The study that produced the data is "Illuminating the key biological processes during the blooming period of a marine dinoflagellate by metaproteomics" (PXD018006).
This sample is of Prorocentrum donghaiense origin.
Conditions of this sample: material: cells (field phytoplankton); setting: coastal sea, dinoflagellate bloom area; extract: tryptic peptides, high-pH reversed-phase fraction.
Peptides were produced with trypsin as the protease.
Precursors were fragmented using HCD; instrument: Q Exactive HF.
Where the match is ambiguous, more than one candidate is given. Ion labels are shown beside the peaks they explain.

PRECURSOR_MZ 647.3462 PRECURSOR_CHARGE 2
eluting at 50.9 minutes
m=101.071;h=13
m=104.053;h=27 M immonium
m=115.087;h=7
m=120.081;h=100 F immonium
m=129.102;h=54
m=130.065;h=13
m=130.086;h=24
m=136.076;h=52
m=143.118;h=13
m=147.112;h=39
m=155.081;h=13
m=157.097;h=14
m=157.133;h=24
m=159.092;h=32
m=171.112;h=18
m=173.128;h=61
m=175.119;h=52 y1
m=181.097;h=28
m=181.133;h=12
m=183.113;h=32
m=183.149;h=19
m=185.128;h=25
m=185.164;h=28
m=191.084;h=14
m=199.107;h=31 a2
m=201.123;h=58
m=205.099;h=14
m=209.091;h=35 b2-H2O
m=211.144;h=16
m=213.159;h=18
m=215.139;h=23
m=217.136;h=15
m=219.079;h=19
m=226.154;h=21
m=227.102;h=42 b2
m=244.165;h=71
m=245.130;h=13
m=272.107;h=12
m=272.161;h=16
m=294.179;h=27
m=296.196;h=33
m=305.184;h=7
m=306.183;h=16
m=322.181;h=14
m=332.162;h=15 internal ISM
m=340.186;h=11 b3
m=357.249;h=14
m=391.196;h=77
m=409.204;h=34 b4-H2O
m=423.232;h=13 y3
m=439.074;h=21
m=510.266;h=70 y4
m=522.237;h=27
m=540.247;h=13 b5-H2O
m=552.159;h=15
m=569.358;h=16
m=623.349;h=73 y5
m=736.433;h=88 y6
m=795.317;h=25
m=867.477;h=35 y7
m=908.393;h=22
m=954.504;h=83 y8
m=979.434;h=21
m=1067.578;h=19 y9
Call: EPISMLISTFR [0.99]
Modified residues: none; Calculated monoisotopic mass: 1292.6799 Da; Error: -1.6 ppm; Backbone bonds with an ion: 8 of 10; Stretches of unproven order: E1-P2, T9-F10